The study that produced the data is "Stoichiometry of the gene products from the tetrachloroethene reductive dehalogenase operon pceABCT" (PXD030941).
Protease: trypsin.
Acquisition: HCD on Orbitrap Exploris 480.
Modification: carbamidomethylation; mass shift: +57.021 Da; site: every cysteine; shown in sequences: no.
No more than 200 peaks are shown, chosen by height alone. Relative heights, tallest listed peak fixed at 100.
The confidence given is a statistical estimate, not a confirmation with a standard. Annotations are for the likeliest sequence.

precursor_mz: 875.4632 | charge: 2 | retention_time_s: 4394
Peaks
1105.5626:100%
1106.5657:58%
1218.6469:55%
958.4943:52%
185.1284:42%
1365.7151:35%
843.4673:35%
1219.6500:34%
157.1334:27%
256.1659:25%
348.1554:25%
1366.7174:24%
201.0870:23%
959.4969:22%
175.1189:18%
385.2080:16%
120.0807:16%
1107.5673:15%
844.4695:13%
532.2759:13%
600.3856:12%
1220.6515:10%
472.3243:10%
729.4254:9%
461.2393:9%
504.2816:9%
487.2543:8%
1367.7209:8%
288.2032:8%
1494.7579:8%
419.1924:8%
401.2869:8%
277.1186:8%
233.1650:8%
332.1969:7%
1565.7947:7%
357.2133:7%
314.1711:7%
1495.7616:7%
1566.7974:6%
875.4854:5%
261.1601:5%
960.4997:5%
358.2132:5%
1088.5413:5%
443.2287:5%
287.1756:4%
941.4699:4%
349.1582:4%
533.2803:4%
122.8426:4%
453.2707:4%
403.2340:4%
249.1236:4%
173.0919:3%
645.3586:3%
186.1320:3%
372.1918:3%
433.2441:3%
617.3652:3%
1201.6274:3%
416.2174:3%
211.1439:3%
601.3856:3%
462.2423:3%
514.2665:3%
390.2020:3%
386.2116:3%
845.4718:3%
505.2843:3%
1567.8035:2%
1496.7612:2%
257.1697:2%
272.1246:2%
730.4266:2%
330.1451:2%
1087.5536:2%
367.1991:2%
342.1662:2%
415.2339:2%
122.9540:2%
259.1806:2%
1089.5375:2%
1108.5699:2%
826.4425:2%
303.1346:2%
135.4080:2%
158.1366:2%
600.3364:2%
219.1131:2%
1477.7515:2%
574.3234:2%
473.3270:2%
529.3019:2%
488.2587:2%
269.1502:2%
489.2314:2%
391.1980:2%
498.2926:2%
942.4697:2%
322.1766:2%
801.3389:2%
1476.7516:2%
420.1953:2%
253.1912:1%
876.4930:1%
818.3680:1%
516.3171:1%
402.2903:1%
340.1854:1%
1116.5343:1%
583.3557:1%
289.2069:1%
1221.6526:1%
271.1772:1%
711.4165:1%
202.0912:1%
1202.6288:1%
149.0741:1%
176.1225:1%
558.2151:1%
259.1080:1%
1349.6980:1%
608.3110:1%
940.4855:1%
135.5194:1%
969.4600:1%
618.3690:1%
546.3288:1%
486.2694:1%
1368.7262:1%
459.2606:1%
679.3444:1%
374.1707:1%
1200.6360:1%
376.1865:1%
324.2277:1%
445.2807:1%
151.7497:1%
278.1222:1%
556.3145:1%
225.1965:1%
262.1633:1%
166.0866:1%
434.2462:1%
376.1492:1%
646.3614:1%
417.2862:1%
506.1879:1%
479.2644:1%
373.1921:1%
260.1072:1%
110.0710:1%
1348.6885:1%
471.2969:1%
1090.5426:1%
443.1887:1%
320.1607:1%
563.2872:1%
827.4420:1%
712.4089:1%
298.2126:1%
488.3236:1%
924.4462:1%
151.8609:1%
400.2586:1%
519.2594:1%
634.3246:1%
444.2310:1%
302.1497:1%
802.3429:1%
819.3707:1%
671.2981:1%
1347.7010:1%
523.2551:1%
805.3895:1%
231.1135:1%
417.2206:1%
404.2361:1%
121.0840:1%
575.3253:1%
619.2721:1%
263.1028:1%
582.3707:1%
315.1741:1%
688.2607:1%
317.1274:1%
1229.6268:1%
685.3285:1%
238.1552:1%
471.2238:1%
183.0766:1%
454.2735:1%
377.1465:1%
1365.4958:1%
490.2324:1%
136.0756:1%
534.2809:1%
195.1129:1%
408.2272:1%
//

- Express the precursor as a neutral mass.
  1748.912 Da. Working: subtract the proton mass 1.00728 from the m/z, then multiply by 2.

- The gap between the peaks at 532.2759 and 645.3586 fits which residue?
  The gap equals 113.0827 and corresponds to leucine or isoleucine (L/I), which has a residue mass of 113.0841.

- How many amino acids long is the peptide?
  15 amino acid residues.

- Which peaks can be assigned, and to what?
  immonium F 120.0807
immonium F isotope 121.0840
a2 157.1334
a2 isotope 158.1366
int. AE-CO 173.0919
y1 175.1189
y1 isotope 176.1225
int. AE-H2O 183.0766
b2 185.1284
b2 isotope 186.1320
int. AE 201.0870
int. AE isotope 202.0912
int. FL-CO 233.1650
b3-H2O 238.1552
int. EF-CO 249.1236
b3 256.1659
b3 isotope 257.1697
int. EF-H2O 259.1080
int. FL 261.1601
int. FL isotope 262.1633
int. FD 263.1028
y2-NH3 271.1772
int. EF 277.1186
int. EF isotope 278.1222
y2 288.2032
y2 isotope 289.2069
int. ALI 298.2126
int. LAE 314.1711
int. LAE isotope 315.1741
int. AEF-H2O 330.1451
int. AEF 348.1554
int. AEF isotope 349.1582
a4 357.2133
b4-H2O 367.1991
int. EFL-H2O 372.1918
int. EFL-H2O isotope 373.1921
int. LFD 376.1865
int. FDN 377.1465
b4 385.2080
b4 isotope 386.2116
int. EFL 390.2020
y3 401.2869
y3 isotope 402.2903
int. FLF 408.2272
int. NEQA 443.1887
int. LAEF 461.2393
int. LAEF isotope 462.2423
y4 472.3243
y4 isotope 473.3270
int. LFDN 490.2324
a5 504.2816
a5 isotope 505.2843
int. FDNE 506.1879
b5-H2O 514.2665
int. FLFD 523.2551
b5 532.2759
b5 isotope 533.2803
b5 2nd isotope 534.2809
y5-NH3 583.3557
y5 600.3856
y5 isotope 601.3856
a6 617.3652
a6 isotope 618.3690
b6 645.3586
b6 isotope 646.3614
y6-H2O 711.4165
y6 729.4254
y6 isotope 730.4266
y7-NH3 826.4425
y7-NH3 isotope 827.4420
y7 843.4673
y7 isotope 844.4695
y7 2nd isotope 845.4718
y8-H2O 940.4855
y8-NH3 941.4699
y8-NH3 isotope 942.4697
y8 958.4943
y8 isotope 959.4969
y8 2nd isotope 960.4997
y9-H2O 1087.5536
y9-NH3 1088.5413
y9-NH3 isotope 1089.5375
y9-NH3 2nd isotope 1090.5426
y9 1105.5626
y9 isotope 1106.5657
y9 2nd isotope 1107.5673
y9 3rd isotope 1108.5699
y10-H2O 1200.6360
y10-NH3 1201.6274
y10-NH3 isotope 1202.6288
y10 1218.6469
y10 isotope 1219.6500
y10 2nd isotope 1220.6515
y10 3rd isotope 1221.6526
y11-H2O 1347.7010
y11-NH3 1348.6885
y11-NH3 isotope 1349.6980
y11 1365.7151
y11 isotope 1366.7174
y11 2nd isotope 1367.7209
y11 3rd isotope 1368.7262
y12-H2O 1476.7516
y12-H2O isotope 1477.7515
y12 1494.7579
y12 isotope 1495.7616
y12 2nd isotope 1496.7612
y13 1565.7947
y13 isotope 1566.7974
y13 2nd isotope 1567.8035

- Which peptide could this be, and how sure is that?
  * ALAEFLFDNEQALIR (0.99)

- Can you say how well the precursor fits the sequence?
  The m/z should be 875.4621 in theory, so the error is +1.2 ppm.

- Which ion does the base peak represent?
  The signal at m/z 1105.5626 is annotated y9: the last 9 residues (FDNEQALIR), charge 1+.

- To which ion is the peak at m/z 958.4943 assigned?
  The ion y8 accounts for m/z 958.4943: the last 8 residues (DNEQALIR), charge 1+.

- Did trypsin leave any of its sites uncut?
  None were missed.